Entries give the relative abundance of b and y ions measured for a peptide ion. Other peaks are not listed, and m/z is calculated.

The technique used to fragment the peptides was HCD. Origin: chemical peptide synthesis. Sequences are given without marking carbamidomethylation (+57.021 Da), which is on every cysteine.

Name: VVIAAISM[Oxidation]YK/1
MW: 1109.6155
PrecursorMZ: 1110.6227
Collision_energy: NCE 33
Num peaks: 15
147.113 7 y1
199.144 15 b2
310.176 18 y2
312.228 24 b3
383.265 37 b4
454.302 100 b5
457.212 23 y3
544.244 62 y4
567.386 34 b6
654.419 13 b7
657.328 23 y5
728.365 19 y6
799.402 15 y7
801.454 4 b8
912.486 7 y8

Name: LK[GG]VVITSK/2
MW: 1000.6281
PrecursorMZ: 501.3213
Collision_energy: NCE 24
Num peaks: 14
147.113 9 y1
234.145 14 y2
335.193 25 y3
356.229 28 b2
444.779 22 y7^2+
448.277 17 y4
455.298 13 b3
547.345 23 y5
554.366 11 b4
646.413 100 y6
667.450 13 b5
768.498 9 b6
855.530 7 b7
888.551 12 y7

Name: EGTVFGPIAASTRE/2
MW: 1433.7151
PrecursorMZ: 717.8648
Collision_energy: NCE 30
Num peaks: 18
187.071 4 b2
288.119 24 b3
304.162 1 y2
387.187 7 b4
405.209 5 y3
422.730 8 y8^2+
451.241 3 y9^2+
492.241 11 y4
524.775 3 y10^2+
534.256 3 b5
563.278 21 y5
591.277 2 b6
634.315 22 y6
747.400 4 y7
844.452 54 y8
901.474 100 y9
1048.542 79 y10
1147.611 7 y11

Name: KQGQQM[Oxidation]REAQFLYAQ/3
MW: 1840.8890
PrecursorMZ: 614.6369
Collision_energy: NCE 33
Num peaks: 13
147.076 100 y1
218.114 52 y2
257.161 3 b2
381.177 5 y3
537.261 7 b9^2+
570.299 2 b5
601.291 34 b10^2+
636.806 2 y10^2+
674.825 56 b11^2+
731.367 48 b12^2+
812.899 14 b13^2+
848.417 5 b14^2+
1073.516 1 b9